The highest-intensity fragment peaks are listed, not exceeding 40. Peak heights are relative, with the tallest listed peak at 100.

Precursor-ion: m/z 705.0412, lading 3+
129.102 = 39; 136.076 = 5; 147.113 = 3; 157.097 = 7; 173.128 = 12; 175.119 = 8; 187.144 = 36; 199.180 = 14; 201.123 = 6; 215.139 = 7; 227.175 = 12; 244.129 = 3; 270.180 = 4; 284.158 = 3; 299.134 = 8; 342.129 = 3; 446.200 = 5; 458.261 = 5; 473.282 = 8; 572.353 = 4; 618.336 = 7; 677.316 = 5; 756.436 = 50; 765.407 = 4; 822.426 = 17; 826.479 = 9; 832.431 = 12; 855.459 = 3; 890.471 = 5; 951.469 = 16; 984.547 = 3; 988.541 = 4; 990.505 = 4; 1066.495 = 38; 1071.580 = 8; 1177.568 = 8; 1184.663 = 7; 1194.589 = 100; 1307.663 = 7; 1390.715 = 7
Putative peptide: GVLPATQAQGVTSM[Oxidation]PSVAAGVR
Estimated probability: 90%
PTMs: oxidation on M14
Chemical formula: C89H153N27O30S
Theoretical neutral mass: 2112.0997 Da
Mass error: +1.0 ppm
Matched intensity: 24%
Backbone bonds with an ion: 7 of 21
Measured neutral mass: 2112.102 Da
Peaks accounted for: 129.102: a2; 157.097: b2; 175.119: y1; 270.180: b3; 473.282: y5; 572.353: y6; 756.436: y8; 990.505: y10

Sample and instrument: Organism of origin: Arabidopsis thaliana. Conditions of this sample: strain: Col-0; material: root; treatment: biotin 150 µM, 1 h; extract: streptavidin pull-down of biotinylated proteins. Digestion of the proteins employed trypsin. Acquisition instrument: Q Exactive HF. Fragment peaks have been charge-reduced to 1+ wherever their charge could be determined.